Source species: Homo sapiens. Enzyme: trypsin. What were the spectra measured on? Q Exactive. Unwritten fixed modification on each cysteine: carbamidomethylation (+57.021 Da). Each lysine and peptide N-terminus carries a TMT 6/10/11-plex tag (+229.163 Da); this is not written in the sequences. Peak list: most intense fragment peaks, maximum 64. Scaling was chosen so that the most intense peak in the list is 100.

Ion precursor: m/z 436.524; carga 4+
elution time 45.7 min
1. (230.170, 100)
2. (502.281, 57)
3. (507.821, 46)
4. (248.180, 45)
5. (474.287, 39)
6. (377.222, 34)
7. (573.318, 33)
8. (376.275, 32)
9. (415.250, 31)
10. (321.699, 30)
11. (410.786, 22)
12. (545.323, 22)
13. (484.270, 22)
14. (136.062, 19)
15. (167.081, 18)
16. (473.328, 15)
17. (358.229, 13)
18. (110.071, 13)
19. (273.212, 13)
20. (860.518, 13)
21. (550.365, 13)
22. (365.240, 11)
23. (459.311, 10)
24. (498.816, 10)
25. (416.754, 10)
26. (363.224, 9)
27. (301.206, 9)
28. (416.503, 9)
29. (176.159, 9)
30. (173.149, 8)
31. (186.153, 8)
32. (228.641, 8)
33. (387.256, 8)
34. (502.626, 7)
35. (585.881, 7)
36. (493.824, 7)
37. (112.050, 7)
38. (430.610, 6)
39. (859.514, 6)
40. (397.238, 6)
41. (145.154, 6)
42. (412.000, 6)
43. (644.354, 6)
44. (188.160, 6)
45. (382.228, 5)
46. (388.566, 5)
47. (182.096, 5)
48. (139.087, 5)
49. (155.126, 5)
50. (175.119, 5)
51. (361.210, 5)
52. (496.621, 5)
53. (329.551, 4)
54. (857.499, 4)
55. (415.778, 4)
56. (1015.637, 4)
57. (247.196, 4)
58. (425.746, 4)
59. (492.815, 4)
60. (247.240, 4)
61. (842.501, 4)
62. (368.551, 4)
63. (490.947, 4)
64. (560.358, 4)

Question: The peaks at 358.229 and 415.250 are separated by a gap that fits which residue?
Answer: Gap 57.021: glycine (G), residue mass 57.021.

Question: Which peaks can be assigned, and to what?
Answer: 376.28 -> y1 +K | 410.79 -> y3++ +SK | 459.31 -> y4++ +P | 493.82 -> y5++ +S(-18.01) | 329.55 -> y5+++ | 550.37 -> y6++ +L | 585.88 -> y7++ +A | 301.21 -> b1 +A | 358.23 -> b2 +G | 415.25 -> b3 +G | 502.28 -> b4 +S | 573.32 -> b5 +A | 644.35 -> b6 +A | 397.24 -> b3-H2O | 484.27 -> b4-H2O | 273.21 -> a1 | 387.26 -> a3 | 474.29 -> a4 | 545.32 -> a5 | 230.17 -> intact tag

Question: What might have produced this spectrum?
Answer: AGGSAALS(-18.01)PSKK, high

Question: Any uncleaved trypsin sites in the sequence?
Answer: 1, located after K11.

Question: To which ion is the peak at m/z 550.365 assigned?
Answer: The peak at m/z 550.365 is assigned to y6++, which represents the last 6 residues (LSPSKK), charge 2+.